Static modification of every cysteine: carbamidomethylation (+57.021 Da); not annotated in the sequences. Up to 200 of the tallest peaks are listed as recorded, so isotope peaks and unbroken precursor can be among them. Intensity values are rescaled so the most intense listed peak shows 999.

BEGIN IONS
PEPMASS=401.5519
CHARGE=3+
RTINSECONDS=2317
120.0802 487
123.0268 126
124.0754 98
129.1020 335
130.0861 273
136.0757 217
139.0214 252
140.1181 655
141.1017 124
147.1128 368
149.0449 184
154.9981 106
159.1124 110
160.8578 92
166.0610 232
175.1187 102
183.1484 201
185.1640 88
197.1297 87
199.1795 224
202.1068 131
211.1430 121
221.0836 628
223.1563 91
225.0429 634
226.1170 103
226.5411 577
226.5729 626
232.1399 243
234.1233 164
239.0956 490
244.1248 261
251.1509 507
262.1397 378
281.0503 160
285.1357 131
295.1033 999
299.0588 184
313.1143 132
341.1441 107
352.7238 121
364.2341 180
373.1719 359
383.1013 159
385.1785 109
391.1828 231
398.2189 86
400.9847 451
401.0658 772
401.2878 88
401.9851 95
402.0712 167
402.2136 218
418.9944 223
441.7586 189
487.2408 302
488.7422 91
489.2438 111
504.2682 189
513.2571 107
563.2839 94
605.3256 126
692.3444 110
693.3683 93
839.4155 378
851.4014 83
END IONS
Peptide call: ILHFSTLEDK
Match probability: 99%
Calculated monoisotopic mass: 1201.6343 Da
Matched intensity: 25%
Backbone bonds with an ion: 7 of 9
Precursor neutral mass: 1201.634 Da
Order not fixed by the main ion series: S5-T6
What each peak is:
y1: 147.1128
y2: 262.1397
y3: 391.1828
y4: 504.2682
y6: 692.3444
y7: 839.4155
y8 2+: 488.7422
b3: 364.2341
y1-H2O: 129.1020
y1-NH3: 130.0861
y3-H2O: 373.1719
y4-NH3: 487.2408
a2: 199.1795
LHF internal: 398.2189
imm. F: 120.0802
y8 2+ isotope: 489.2438

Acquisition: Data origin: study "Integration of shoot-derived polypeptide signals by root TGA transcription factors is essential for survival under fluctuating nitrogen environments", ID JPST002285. Source species: Arabidopsis thaliana. Co-immunoprecipitation proteomics from Arabidopsis analysed on an Orbitrap Exploris 480. Digestion of the proteins employed trypsin. MS instrument: Orbitrap Exploris 480 | fragmentation: HCD.